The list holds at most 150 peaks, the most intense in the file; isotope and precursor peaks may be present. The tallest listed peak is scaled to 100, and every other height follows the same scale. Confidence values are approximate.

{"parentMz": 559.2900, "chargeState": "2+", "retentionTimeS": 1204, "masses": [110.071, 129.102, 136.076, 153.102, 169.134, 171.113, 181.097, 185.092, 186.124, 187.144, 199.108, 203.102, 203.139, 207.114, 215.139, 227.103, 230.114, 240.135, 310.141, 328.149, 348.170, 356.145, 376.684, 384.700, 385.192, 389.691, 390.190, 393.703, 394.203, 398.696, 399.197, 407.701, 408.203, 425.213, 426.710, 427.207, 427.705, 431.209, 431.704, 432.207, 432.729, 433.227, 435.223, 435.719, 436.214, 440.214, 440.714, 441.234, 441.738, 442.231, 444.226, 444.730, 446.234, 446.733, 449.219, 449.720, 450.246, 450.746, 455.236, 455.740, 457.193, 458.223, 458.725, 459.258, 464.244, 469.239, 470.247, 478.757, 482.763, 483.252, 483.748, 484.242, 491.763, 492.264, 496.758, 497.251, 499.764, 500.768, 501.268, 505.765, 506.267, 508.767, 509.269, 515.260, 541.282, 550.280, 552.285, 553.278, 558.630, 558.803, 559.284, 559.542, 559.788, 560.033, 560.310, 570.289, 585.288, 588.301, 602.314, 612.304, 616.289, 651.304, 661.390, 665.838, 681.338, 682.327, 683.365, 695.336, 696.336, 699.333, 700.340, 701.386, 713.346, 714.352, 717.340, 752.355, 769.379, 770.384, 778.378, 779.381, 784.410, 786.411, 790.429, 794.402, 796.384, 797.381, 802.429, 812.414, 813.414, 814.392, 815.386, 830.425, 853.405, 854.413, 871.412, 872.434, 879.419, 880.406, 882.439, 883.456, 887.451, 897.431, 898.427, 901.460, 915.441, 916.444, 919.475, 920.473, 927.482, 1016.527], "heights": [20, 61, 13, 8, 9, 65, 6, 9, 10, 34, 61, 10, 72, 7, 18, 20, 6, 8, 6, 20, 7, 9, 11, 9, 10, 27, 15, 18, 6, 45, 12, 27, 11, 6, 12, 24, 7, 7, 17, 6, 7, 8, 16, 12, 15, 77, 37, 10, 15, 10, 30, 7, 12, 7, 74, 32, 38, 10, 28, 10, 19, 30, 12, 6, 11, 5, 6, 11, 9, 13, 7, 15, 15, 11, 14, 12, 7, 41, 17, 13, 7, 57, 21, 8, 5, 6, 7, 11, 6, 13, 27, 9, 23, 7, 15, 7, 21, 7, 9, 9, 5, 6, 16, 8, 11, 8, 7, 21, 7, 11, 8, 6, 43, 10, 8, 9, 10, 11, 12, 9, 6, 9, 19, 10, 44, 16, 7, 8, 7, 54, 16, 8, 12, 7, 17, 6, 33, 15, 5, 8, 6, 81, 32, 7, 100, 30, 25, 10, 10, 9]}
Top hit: TPEEKQTTIA 99%
Modified residues: none
Calculated monoisotopic mass: 1116.5663 Da
Precursor mass error: -0.7 ppm
Bonds covered: 8 of 9
From protein: Platelet-activating factor acetylhydrolase IB subunit alpha2 (PAFAH1B2, P68402)
Protein's organism: Homo sapiens
Peak labels: a2 171.113, b2-H2O 181.097, internal-TT-H2O 185.092, internal-TI-CO 187.144, b2 199.108, internal-TT 203.102, y2 203.139, internal-TI 215.139, internal-PE 227.103, internal-QT 230.114, b3-H2O 310.141, b3 328.149, b6-H2O²⁺ 348.170, internal-PEE 356.145, b7-H2O²⁺ 398.696, b7-H2O²⁺ iso1 399.197, b7²⁺ 407.701, b7²⁺ iso1 408.203, b8-H2O²⁺ 449.219, b8-H2O²⁺ iso1 449.720, b4 457.193, b8²⁺ 458.223, b8²⁺ iso1 458.725, internal-KQTT 459.258, internal-PEEK 484.242, y9-H2O²⁺ 499.764, b9-H2O²⁺ 505.765, b9-H2O²⁺ iso1 506.267, y9²⁺ 508.767, y9²⁺ iso1 509.269, p-H2O²⁺ 550.280, b5 585.288, y6 661.390, b6-H2O 695.336, b6-H2O iso1 696.336, b6 713.346, b6 iso1 714.352, y7 790.429, b7-H2O 796.384, b7-H2O iso1 797.381, b7 814.392, a8 887.451, b8-H2O 897.431, b8-H2O iso1 898.427, y8-H2O 901.460, b8 915.441, b8 iso1 916.444, y8 919.475, y8 iso1 920.473, y9 1016.527

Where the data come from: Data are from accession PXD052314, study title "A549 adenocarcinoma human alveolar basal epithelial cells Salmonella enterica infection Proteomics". Species in the dataset: Escherichia coli and Homo sapiens. The sample: strain: A549; material: cells. No protease was added before measurement. Data were collected with HCD fragmentation on Orbitrap Exploris 480.